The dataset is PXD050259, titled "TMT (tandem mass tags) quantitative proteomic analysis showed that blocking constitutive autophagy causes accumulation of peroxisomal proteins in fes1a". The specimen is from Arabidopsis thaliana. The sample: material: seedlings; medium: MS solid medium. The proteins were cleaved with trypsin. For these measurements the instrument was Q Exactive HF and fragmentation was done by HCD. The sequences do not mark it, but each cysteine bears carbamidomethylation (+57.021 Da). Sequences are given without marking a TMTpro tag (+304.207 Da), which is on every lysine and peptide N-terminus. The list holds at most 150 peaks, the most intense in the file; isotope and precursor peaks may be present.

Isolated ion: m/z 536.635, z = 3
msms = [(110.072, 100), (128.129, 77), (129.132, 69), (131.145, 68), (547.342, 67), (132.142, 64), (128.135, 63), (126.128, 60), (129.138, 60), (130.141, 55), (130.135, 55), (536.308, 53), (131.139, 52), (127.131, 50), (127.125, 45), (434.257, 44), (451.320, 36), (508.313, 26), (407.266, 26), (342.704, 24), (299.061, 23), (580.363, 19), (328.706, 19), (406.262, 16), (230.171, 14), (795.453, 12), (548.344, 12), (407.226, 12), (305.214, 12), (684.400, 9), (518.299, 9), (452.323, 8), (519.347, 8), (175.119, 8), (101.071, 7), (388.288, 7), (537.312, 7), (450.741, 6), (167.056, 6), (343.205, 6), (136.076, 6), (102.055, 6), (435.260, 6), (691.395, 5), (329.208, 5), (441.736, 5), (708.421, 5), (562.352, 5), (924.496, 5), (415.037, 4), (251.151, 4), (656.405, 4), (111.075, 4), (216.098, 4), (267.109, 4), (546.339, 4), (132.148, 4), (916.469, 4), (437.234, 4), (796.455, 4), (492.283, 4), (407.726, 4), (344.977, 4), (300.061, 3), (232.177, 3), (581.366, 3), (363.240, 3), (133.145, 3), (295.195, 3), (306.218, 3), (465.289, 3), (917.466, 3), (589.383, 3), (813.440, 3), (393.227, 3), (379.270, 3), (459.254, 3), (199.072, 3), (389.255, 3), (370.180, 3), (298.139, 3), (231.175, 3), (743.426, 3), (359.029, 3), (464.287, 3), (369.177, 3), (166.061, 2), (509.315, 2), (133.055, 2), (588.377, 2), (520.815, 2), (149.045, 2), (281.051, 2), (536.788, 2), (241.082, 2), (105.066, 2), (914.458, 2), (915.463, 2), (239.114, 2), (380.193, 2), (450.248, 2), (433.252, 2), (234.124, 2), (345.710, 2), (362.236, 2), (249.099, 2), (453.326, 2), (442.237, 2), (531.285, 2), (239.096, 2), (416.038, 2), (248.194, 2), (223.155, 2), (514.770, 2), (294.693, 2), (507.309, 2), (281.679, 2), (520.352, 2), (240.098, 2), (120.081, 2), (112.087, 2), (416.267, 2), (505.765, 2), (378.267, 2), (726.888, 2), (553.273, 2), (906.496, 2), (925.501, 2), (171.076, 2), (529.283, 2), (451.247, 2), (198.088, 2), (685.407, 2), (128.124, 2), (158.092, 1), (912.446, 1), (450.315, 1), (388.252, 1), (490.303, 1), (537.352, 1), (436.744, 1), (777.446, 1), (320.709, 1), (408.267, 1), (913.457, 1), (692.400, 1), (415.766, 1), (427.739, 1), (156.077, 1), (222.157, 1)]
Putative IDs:
  ELHESQEK (0.99)
Calculated monoisotopic mass: 1606.8812 Da
Share of listed intensity explained: 77%
Bonds covered: 7 of 7
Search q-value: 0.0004
Measured neutral mass: 1606.883 Da
Stretches of unproven order: none
Ion assignments:
ion	m/z
y1 +K	451.320
y2 +E	580.363
y3 +Q	708.421
y4 +S	795.453
y5 +E	924.496
y6^2+ +H	531.285
b1 +E	434.257
b2 +L	547.342
b3 +H	684.400
b3^2+	342.704
b4 +E	813.440
b4^2+	407.226
b5^2+ +S	450.741
b6^2+ +Q	514.770
y2-H2O	562.352
y2-H2O^2+	281.679
y3-NH3	691.395
y3-H2O^2+	345.710
y4-H2O	777.446
b5-H2O^2+	441.736
b6-H2O^2+	505.765
a1	406.262
a2	519.347
a3	656.405
internal SQ-H2O	198.088
internal SQ	216.098
internal LH-CO	223.155
internal HE-CO	239.114
internal HE-H2O	249.099
internal LH	251.151
internal HE	267.109
internal LHE	380.193
Q immonium	101.071
E immonium	102.055
H immonium	110.072
intact tag	305.214
reporter ion	126.128
reporter ion	127.125
reporter ion	127.131
reporter ion	128.124
reporter ion	128.129
reporter ion	128.135
reporter ion	129.132
reporter ion	129.138
reporter ion	130.135
reporter ion	130.141
reporter ion	131.139
reporter ion	131.145
reporter ion	132.142
reporter ion	132.148
reporter ion	133.145
H immonium M+1	111.075
intact tag M+1	306.218
b3^2+ M+1	343.205
b4^2+ M+1	407.726
b1 M+1	435.260
b5-H2O^2+ M+1	442.237
b5^2+ M+1	451.247
y1 M+1	452.323
y1 M+2	453.326
a2 M+1	520.352
b2 M+1	548.344
y2 M+1	581.366
b3 M+1	685.407
y3-NH3 M+1	692.400
y4 M+1	796.455
y5 M+1	925.501